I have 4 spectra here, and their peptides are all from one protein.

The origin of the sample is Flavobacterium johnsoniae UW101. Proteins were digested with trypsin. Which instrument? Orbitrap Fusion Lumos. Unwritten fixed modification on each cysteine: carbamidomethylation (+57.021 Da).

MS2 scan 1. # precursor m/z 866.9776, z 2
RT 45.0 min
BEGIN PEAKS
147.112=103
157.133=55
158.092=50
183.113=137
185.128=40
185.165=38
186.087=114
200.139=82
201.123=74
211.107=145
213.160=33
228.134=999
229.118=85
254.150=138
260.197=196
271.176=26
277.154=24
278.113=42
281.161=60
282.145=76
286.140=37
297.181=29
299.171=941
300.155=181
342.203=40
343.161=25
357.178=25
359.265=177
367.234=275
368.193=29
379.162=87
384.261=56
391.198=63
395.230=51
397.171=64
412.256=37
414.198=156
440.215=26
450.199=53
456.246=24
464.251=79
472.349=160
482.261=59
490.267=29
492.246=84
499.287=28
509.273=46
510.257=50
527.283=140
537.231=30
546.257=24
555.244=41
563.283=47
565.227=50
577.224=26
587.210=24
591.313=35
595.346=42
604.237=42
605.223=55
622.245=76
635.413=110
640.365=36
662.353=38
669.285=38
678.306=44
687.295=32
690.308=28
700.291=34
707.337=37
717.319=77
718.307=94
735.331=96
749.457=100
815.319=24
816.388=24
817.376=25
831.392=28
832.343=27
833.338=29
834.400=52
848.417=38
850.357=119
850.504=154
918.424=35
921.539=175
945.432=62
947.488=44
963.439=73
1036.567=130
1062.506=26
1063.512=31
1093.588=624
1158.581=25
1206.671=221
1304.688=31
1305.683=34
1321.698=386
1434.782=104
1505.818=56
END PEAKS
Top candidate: LNALDLGDATNYIVLK
ID confidence: almost certain, 99%
Assignments:
147.112,y1
157.133,int(AL-CO)
158.092,int(NA-CO)
185.128,int(AL)
185.165,int(IV-CO)
186.087,int(NA)
200.139,a2
201.123,int(LD-CO)
211.107,b2-NH3
213.160,int(IV)
228.134,b2
229.118,int(LD)
260.197,y2
271.176,a3
277.154,int(YI)
278.113,int(NY)
281.161,b3-H2O
282.145,b3-NH3
286.140,int(DLG)
299.171,b3
300.155,int(ALD)
342.203,int(LDL)
357.178,int(LGDA)
359.265,y3
379.162,int(TNY)
384.261,a4
391.198,int(NYI)
395.230,b4-NH3
412.256,b4
414.198,int(NALD)
450.199,int(ATNY)
472.349,y4
490.267,int(NYIV)
492.246,int(TNYI)
499.287,a5
509.273,b5-H2O
510.257,b5-NH3
527.283,b5
635.413,y5
640.365,b6
749.457,y6
850.504,y7
921.539,y8
1036.567,y9
1093.588,y10
1206.671,y11
1321.698,y12
1434.782,y13
1505.818,y14

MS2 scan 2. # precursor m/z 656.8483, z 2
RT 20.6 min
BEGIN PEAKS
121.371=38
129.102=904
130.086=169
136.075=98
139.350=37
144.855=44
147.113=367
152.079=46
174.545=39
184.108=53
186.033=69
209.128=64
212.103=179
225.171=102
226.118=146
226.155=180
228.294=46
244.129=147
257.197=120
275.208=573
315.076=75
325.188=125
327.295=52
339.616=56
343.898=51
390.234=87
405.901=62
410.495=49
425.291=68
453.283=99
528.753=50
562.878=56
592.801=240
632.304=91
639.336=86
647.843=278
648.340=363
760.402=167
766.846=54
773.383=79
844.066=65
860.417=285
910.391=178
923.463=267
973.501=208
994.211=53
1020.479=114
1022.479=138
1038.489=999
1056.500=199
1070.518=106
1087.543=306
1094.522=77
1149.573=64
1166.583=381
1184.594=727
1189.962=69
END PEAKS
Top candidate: KPNLSGYYDKK
ID confidence: almost certain, 99%
Assignments:
129.102,y1-H2O
130.086,y1-NH3
136.075,imm(Y)
147.113,y1
184.108,int(PN-CO)
209.128,b2-NH3
212.103,int(PN)
226.155,b2
244.129,int(DK)
257.197,y2-H2O
275.208,y2
325.188,int(PNL)
390.234,y3
453.283,b4
592.801,y10++
632.304,int(PNLSGY)
647.843,precursor-H2O++
648.340,precursor-NH3++
760.402,b7
773.383,y6
860.417,y7
923.463,b8
973.501,y8
1020.479,b9-H2O
1038.489,b9
1070.518,y9-NH3
1087.543,y9
1166.583,b10
1184.594,y10

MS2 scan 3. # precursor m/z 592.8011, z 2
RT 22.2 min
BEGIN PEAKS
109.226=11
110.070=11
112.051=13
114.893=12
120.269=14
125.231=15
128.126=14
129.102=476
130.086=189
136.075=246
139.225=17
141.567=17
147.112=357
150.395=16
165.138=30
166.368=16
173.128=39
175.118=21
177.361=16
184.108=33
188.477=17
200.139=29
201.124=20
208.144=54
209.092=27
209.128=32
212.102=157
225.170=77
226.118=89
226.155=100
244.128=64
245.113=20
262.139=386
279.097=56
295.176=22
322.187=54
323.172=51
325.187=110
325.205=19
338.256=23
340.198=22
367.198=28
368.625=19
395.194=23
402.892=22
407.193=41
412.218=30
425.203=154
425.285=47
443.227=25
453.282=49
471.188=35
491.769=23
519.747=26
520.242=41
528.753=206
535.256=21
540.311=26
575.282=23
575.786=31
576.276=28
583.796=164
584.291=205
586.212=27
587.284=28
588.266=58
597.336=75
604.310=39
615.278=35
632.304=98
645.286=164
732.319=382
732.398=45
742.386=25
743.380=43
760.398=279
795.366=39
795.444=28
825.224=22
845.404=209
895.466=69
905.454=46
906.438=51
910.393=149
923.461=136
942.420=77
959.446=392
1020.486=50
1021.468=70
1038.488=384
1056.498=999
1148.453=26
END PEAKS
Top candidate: KPNLSGYYDK
ID confidence: almost certain, 99%
Assignments:
129.102,y1-H2O
130.086,y1-NH3
136.075,imm(Y)
147.112,y1
173.128,int(LS-CO)
184.108,int(PN-CO)
201.124,int(LS)
208.144,b2-H2O
209.128,b2-NH3
212.102,int(PN)
226.155,b2
244.128,y2-H2O
245.113,y2-NH3
262.139,y2
279.097,int(YD)
322.187,b3-H2O
323.172,b3-NH3
325.187,int(PNL)
340.198,b3
407.193,y3-H2O
412.218,int(PNLS)
425.203,y3
425.285,a4
453.282,b4
471.188,int(SGYY)
519.747,b9++
520.242,y9-NH3++
528.753,y9++
540.311,b5
583.796,precursor-H2O++
584.291,precursor-NH3++
588.266,y4
597.336,b6
632.304,int(PNLSGY)
645.286,y5
732.319,y6
732.398,a7
742.386,b7-H2O
760.398,b7
845.404,y7
895.466,a8
905.454,b8-H2O
906.438,b8-NH3
923.461,b8
942.420,y8-NH3
959.446,y8
1020.486,b9-H2O
1021.468,b9-NH3
1038.488,b9
1056.498,y9

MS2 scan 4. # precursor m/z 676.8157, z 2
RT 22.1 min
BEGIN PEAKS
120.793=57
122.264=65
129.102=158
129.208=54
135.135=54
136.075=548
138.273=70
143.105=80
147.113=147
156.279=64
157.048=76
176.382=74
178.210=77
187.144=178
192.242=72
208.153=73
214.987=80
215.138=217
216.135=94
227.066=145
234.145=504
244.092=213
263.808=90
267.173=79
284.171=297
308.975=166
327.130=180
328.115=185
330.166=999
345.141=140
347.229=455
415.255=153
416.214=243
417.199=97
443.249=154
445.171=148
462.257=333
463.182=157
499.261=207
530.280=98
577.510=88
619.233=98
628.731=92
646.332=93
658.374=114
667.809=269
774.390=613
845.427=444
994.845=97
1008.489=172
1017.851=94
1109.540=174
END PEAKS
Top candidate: QDTYAGAFSQHK
ID confidence: almost certain, 99%
Assignments:
129.102,y1-H2O
136.075,imm(Y)
147.113,y1
227.066,b2-NH3
244.092,b2
284.171,y2
327.130,b3-H2O
328.115,b3-NH3
345.141,b3
499.261,y4
619.233,b6-NH3
646.332,y5
667.809,precursor-H2O++
774.390,y7
845.427,y8
1008.489,y9
1109.540,y10

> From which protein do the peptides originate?
Uncharacterized protein (Fjoh_2067, A5FI73).

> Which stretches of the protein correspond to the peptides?
KPNLSGYYDK (57-66), KPNLSGYYDKK (57-67), QDTYAGAFSQHK (504-515), LNALDLGDATNYIVLK (731-746).

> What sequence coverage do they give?
3% coverage, from 39 of 1166 residues.